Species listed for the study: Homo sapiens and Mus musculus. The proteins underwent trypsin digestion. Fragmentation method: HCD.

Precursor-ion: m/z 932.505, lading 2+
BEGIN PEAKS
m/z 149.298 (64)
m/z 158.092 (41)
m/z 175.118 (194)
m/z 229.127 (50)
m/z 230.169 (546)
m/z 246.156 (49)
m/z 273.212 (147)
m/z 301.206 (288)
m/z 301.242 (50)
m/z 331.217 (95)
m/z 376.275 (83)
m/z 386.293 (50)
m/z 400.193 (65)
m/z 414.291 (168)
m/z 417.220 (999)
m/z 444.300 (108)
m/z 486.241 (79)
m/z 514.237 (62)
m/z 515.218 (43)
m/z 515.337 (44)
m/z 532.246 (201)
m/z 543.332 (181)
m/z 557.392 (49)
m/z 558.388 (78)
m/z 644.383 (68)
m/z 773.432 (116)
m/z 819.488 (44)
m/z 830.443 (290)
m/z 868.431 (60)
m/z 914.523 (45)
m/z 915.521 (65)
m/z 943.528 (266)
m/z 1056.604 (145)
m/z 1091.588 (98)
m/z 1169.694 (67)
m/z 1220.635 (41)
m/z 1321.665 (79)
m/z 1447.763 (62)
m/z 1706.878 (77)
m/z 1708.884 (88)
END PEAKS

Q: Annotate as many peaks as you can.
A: 158.092: y1-NH3, 175.118: y1, 229.127: y2-NH3, 230.169: whole tag, 246.156: y2, 273.212: a1, 301.206: b1, 386.293: a2, 400.193: y4-NH3, 414.291: b2, 417.220: y4, 515.218: y5-NH3, 515.337: a3, 532.246: y5, 543.332: b3, 644.383: b4, 773.432: b5, 830.443: b6, 943.528: b7, 1056.604: b8, 1091.588: y10, 1169.694: b9, 1220.635: y11, 1321.665: y12

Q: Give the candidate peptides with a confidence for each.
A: (tmt)-ALETEGLLLYN(deam)GNAR
Reliability: confident

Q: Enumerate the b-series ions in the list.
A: b1, b2, b3, b4, b5, b6, b7, b8 and b9.

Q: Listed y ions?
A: y1, y2, y4, y5, y10, y11 and y12.

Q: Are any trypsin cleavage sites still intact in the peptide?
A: It has none.